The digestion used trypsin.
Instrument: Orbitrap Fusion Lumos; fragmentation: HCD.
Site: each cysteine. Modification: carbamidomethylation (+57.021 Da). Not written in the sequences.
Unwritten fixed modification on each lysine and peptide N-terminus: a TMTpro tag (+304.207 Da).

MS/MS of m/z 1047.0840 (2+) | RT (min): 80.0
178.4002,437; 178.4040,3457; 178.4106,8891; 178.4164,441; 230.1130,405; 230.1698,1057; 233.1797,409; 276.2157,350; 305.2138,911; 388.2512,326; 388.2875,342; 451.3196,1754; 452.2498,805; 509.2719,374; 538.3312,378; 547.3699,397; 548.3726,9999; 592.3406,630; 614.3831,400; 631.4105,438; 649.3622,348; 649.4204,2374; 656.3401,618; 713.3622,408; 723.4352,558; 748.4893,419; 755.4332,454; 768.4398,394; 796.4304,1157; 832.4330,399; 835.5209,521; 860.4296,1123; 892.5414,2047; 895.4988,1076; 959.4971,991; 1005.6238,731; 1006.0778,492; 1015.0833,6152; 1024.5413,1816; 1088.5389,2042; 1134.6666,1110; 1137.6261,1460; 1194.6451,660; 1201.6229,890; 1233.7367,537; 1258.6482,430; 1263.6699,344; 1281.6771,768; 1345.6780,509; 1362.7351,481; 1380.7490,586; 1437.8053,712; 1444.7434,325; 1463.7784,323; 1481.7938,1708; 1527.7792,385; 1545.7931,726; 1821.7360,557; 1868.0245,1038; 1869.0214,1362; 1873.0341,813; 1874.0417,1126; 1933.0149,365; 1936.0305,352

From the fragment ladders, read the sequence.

Precursor at m/z 1047.0840 and 2+, hence neutral mass 2092.153 Da.

Starting from water plus a proton (19.018), the y series reads from the C-terminus:
y1 451.3196: +432.3018 = K(+304.21)
y2 548.3726: +97.0530 = P
y3 649.4204: +101.0478 = T
y4 748.4893: +99.0689 = V
y5 835.5209: +87.0316 = S
y6 892.5414: +57.0205 = G
y7 1005.6238: +113.0824 = L/I
y8 1134.6666: +129.0428 = E
y9 1233.7367: +99.0701 = V
Whole peptide (MH+) minus the last y ion: 859.42 = a stretch of undetermined residues

b series from the N-terminal end, starting value H+ (1.007):
b1 452.2498: +451.2425 = M(+15.99) with the terminal +304.21
b2 509.2719: +57.0221 = G
b3 656.3401: +147.0682 = F
b4 713.3622: +57.0221 = G
b5 860.4296: +147.0674 = F
b6 959.4971: +99.0675 = V
b7 1088.5389: +129.0418 = E
b8 1201.6229: +113.0840 = L/I
b9 1258.6482: +57.0253 = G
b10 1345.6780: +87.0298 = S
b11 1444.7434: +99.0654 = V
b12 1545.7931: +101.0497 = T
Taking water and the last b ion from MH+ leaves 529.36 = a gap that could be K(+304.21) + P

It matches M(ox)GFGFVEIGSVTPK, which is 2092.152 Da by calculation. The masses do not tell L from I, so that choice is not read from the ladders.

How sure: 99%
Identified fragments: 305.2138 [cleaved tag], 451.3196 [y1], 452.2498 [b1], 509.2719 [b2], 548.3726 [y2], 592.3406 [b3-CH4SO], 631.4105 [y3-H2O], 649.3622 [b4-CH4SO], 649.4204 [y3], 656.3401 [b3], 713.3622 [b4], 748.4893 [y4], 796.4304 [b5-CH4SO], 832.4330 [a5], 835.5209 [y5], 860.4296 [b5], 892.5414 [y6], 895.4988 [b6-CH4SO], 959.4971 [b6], 1005.6238 [y7], 1015.0833 [prec-CH4SO²⁺], 1024.5413 [b7-CH4SO], 1088.5389 [b7], 1134.6666 [y8], 1137.6261 [b8-CH4SO], 1194.6451 [b9-CH4SO], 1201.6229 [b8], 1233.7367 [y9], 1258.6482 [b9], 1281.6771 [b10-CH4SO], 1345.6780 [b10], 1380.7490 [b11-CH4SO], 1444.7434 [b11], 1481.7938 [b12-CH4SO], 1527.7792 [b12-H2O], 1545.7931 [b12]